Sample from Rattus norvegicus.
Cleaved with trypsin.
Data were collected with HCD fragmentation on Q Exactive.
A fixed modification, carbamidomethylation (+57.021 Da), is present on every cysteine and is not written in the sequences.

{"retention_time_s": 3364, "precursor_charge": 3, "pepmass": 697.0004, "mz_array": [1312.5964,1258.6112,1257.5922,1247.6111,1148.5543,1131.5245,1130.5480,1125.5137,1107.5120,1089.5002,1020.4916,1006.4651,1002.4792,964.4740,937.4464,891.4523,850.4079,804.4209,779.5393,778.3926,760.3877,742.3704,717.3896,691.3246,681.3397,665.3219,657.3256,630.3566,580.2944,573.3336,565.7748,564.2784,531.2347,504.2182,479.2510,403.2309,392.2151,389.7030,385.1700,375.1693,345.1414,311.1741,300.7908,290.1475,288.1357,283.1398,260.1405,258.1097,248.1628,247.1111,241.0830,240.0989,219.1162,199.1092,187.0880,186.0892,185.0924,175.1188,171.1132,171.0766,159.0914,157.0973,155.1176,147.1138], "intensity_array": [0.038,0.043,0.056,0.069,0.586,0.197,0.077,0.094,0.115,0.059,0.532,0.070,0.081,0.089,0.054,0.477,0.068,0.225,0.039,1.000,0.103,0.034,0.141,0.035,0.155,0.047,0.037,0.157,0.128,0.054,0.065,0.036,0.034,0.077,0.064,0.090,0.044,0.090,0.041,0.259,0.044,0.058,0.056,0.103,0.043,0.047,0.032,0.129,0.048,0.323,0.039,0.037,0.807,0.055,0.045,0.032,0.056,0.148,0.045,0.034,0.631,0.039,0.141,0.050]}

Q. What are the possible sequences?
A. SPIEHTGQSSTWPTTSGSTK
Conf.: almost certain, 99%

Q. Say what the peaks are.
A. 147.11 [y1]; 248.16 [y2]; 392.22 [y4]; 479.25 [y5]; 580.29 [y6]; 681.34 [y7]; 778.39 [y8]; 389.70 [y8^2+]; 964.47 [y9]; 185.09 [b2]; 564.28 [b5]; 665.32 [b6]; 850.41 [b8]; 937.45 [b9]; 1125.51 [b11]; 760.39 [y8-H2O]; 1006.47 [b10-H2O]; 504.22 [b10-NH3^2+]; 1107.51 [b11-H2O]; 157.10 [a2]; 691.32 [p-NH3^3+]; 375.17 [internal STW]; 159.09 [imm(W)]

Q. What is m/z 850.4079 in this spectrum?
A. The ion observed at m/z 850.4079 is b8. It represents the first 8 residues (SPIEHTGQ), charge 1+.

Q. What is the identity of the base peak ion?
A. m/z 778.3926 is labelled y8, which refers to the last 8 residues (PTTSGSTK), charge 1+.

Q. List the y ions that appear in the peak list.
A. y1, y2, y4, y5, y6, y7, y8 and y9.

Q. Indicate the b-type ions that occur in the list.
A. b2, b5, b6, b8, b9 and b11.